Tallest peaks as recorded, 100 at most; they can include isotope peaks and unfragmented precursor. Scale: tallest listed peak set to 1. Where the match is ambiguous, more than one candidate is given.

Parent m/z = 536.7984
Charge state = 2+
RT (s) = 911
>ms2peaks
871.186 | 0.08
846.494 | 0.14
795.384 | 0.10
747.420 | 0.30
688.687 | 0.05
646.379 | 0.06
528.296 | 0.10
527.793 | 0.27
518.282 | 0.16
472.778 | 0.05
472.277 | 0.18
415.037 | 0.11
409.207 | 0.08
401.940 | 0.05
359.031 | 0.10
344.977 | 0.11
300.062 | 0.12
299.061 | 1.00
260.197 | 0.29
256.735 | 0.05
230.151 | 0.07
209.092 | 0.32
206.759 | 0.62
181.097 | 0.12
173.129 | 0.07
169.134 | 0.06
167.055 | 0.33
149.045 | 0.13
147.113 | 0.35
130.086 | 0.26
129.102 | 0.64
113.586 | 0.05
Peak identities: 129.102 [y1-H2O], 130.086 [y1-NH3], 147.113 [y1], 209.092 [b2-H2O], 230.151 [int TK], 260.197 [y2], 409.207 [b4-H2O], 472.277 [y8²⁺], 472.778 [y8²⁺ M+1], 518.282 [y4], 527.793 [prec-H2O²⁺], 528.296 [prec-H2O²⁺ M+1], 646.379 [y5], 747.420 [y6], 795.384 [b7-H2O], 846.494 [y7]
Proposed peptide: EPVTKEELK
How sure: secure
Mods: none; Elemental formula: C47H81N11O17; Monoisotopic mass: 1071.5812 Da; Error: +1.0 ppm; Backbone bonds with an ion: 7 of 8; Protein: ASCH domain-containing protein (PF1155, Q8U1Q0); Protein's organism: Pyrococcus furiosus

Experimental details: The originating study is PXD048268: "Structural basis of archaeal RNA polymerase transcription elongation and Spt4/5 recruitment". In terms of species, the sample is from Pyrococcus furiosus. Structure-function study of archaeal RNA polymerase and Spt4/5 in Pyrococcus furiosus. Affinity purification-mass spectrometry compared His-tagged RNA polymerase (rpoD-tagged strain) pulldowns with a His-tag-only control strain to identify interacting proteins, four replicates each. Recorded for this sample: material: His-tag affinity eluate from cell lysate; genotype: His-tagged rpoD (RNA polymerase subunit D); treatment: pulldown bait: His-tagged RNA polymerase; time: 12 hours growth; medium: half-strength SME with yeast extract, peptone, pyruvate; setting: 95 °C, anaerobic. The digestion used trypsin. Which instrument? Q Exactive HF.